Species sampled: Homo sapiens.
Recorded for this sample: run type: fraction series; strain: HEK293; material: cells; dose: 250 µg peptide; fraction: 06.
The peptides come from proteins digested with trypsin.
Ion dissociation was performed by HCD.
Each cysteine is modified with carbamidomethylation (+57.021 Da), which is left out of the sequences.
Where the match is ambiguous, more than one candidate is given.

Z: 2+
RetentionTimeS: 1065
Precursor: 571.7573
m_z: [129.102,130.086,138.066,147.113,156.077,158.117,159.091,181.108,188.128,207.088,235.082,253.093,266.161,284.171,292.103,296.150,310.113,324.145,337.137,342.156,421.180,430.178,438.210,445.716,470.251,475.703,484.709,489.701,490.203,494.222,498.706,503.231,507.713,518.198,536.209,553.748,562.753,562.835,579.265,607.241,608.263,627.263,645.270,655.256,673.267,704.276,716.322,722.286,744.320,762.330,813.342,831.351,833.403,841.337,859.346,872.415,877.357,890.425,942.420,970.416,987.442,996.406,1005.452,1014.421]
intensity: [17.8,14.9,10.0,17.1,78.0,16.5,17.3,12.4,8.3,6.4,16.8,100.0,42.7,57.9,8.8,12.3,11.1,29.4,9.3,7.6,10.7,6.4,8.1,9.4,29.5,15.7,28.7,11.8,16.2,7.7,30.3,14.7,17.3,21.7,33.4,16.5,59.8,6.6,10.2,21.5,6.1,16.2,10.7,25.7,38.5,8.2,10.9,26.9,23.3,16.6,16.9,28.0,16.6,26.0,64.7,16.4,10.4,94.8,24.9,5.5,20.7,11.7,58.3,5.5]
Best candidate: HN(+0.98)GPEHWHK
Match confidence: near certain
Modified residues: deamidation on N2
Chemical formula: C51H67N17O14
Theoretical neutral mass: 1141.5053 Da
Error: -4.6 ppm
Source protein: Carbonic anhydrase 2 (CA2, P00918)
Position in protein: 10-18
Organism: Homo sapiens
Precursor neutral mass: 1141.500 Da
Order not fixed by the main ion series: P4-E5
Annotated peaks: 147.11 = y1+; 284.17 = y2+; 470.25 = y3+; 833.40 = y6+; 890.43 = y7+; 445.72 = y7++; 1005.45 = y8+; 503.23 = y8++; 253.09 = b2+; 310.11 = b3+; 536.21 = b5+; 673.27 = b6+; 337.14 = b6++; 859.35 = b7+; 430.18 = b7++; 996.41 = b8+; 498.71 = b8++; 129.10 = y1-H2O+; 130.09 = y1-NH3+; 266.16 = y2-H2O+; 872.42 = y7-H2O+; 987.44 = y8-H2O+; 494.22 = y8-H2O++; 235.08 = b2-H2O+; 292.10 = b3-H2O+; 518.20 = b5-H2O+; 655.26 = b6-H2O+; 841.34 = b7-H2O+; 489.70 = b8-H2O++; 645.27 = a6+; 831.35 = a7+; 562.75 = prec-H2O++; 296.15 = internal HW-CO; 324.15 = internal HW; 421.18 = internal GPEH; 159.09 = imm(W)